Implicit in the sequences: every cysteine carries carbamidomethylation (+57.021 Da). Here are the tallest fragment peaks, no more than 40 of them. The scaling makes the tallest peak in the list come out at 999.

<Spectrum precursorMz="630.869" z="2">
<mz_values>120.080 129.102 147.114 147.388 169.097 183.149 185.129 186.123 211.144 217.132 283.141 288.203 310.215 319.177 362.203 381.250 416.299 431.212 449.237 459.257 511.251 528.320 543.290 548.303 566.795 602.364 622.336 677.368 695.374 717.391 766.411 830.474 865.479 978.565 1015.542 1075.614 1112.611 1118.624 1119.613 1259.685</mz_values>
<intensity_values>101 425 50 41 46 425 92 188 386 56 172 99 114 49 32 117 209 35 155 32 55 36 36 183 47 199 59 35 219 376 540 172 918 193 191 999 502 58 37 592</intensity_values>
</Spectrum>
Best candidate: GKPIVAFVSNTK
Conf.: 0.99
Mods: none | Elemental formula: C58H97N15O16 | Bonds covered: 10 of 11 | Taxon: Trichoplusia ni | Order not fixed by the main ion series: N10-T11
Assignments: imm. F 120.08; y1-H2O+ 129.10; y1+ 147.11; b2-NH3+ 169.10; int PI-CO 183.15; b2+ 186.12; int PI 211.14; int PIV 310.22; y3+ 362.20; int PIVA 381.25; y4+ 449.24; int PIVAF 528.32; y5+ 548.30; y11++ 602.36; y6-H2O+ 677.37; y6+ 695.37; y7+ 766.41; y8+ 865.48; y9+ 978.57; y10+ 1075.61

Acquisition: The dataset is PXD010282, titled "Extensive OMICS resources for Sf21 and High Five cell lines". Species in the dataset: Spodoptera frugiperda and Trichoplusia ni. Sample conditions: strain: High Five; material: cells; extract: tryptic peptides, high pH reversed-phase prefractionated; method: MaxQuant Andromeda peak list, HCD FTMS. The digest was prepared with trypsin. The software merged each recognised isotope cluster into one peak at charge 1.